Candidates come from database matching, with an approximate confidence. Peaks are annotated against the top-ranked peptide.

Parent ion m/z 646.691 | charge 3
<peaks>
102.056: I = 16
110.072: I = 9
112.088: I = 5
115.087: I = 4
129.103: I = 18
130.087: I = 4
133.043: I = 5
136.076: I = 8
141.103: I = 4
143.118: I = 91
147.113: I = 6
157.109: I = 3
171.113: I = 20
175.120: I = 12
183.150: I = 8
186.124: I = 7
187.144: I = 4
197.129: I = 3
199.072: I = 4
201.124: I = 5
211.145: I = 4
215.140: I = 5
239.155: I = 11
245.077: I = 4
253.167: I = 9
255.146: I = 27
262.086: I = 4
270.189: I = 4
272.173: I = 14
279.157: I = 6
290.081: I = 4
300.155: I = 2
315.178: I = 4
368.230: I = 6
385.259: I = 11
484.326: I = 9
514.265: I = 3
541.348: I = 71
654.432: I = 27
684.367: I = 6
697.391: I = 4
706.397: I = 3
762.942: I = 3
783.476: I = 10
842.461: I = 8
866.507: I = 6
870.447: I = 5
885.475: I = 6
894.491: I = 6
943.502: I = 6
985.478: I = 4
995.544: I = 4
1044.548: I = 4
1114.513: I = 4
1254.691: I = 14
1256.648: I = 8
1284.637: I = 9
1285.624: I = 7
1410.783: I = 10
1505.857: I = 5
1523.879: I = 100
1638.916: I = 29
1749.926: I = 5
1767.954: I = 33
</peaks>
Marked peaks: y1 +R = 175.12, y2 +P = 272.17, y3 +L = 385.26, y4 +V = 484.33, y5 +G = 541.35, y6 +I = 654.43, y7 +E = 783.48, y8 +C[+57.0215] = 943.50, y9 +T = 1044.55, y11 +PI = 1254.69, y12 +R = 1410.78, y13 +I = 1523.88, y14 +D = 1638.92, y15 +E = 1767.95, b2 +GL = 171.11, b3 +E = 300.16, b6 +DIR = 684.37, b8 +PI = 894.49, b9 +T = 995.54, b11 +C[+57.0215]E = 1284.64, y1-18 = 157.11, y2-17 = 255.15, y3-17 = 368.23, y9-17^2 = 514.27, y12-17^2 = 697.39, y13-18 = 1505.86, y15-18 = 1749.93, a2 = 143.12, a8 = 866.51, internal PI-28 = 183.15, internal IT-28 = 187.14, internal IT-18 = 197.13, internal PI = 211.15, internal IT = 215.14, internal ED = 245.08, internal TC[+57.0215] = 262.09, internal C[+57.0215]E = 290.08, imm. E = 102.06, imm. R-17 = 112.09, imm. C(cam) = 133.04
Interpretation: GLEDIRPITC[+57.0215]EIGVLPR - 99%
Calculated monoisotopic mass: 1937.0404 Da
Intensity explained: 80%
Backbone bonds with an ion: 14 of 16
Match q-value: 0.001
Source protein: Polyribonucleotide nucleotidyltransferase (pnp, A0AA87NT67)
Neutral mass: 1937.051 Da
Residues whose order the peaks leave open: G1-L2, P7-I8

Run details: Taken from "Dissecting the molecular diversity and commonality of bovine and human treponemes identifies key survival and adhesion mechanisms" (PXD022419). Sample conditions: organism: Treponema sp. T19; material: cell pellet. Protease: trypsin. Instrument | Q Exactive.